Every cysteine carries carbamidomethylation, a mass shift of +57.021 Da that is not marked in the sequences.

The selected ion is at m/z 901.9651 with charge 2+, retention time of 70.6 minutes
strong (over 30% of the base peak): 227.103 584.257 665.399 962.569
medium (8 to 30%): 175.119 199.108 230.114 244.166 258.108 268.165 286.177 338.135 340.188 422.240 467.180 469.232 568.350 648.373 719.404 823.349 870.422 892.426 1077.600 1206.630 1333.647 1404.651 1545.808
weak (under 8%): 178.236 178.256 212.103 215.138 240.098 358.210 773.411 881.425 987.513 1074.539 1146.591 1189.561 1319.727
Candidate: QEPELEDPSLPPLNPK (confident, 99%)
Modified residues: none
Elemental formula: C80H127N19O28
Calculated monoisotopic mass: 1801.9098 Da
Share of listed intensity explained: 77%
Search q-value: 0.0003
Species: Moorella thermoacetica
Observed mass: 1801.916 Da
Order not shown by the fragments: Q1-E2, P3-E4, P8-L10, P12-L13, P15-K16
Fragment ions: y6+ 665.399 | y9+ 962.569 | int. EP 227.103 | int. PELED 584.257 | int. PPLN 422.240 | y2+ 244.166 | y10+ 1077.600 | int. PEL 340.188 | a2+ 230.114 | y14+ 1545.808 | y6-NH3+ 648.373 | b7-H2O+ 823.349 | b2+ 258.108 | int. EP-CO 199.108 | y11+ 1206.630 | int. EPEL 469.232 | b3-NH3+ 338.135 | b4-NH3+ 467.180 | y5+ 568.350 | b2-H2O+ 240.098 | int. NP 212.103 | y3+ 358.210 | y12+ 1319.727 | y14++ 773.411

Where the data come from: The sample was taken from Moorella thermoacetica ATCC 39073. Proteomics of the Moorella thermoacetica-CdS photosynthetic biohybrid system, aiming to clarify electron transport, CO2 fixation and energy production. Conditions of this sample: strain: ATCC 39073. Cleavage enzyme: trypsin. Instrument: Orbitrap Fusion Lumos (fragmentation by HCD).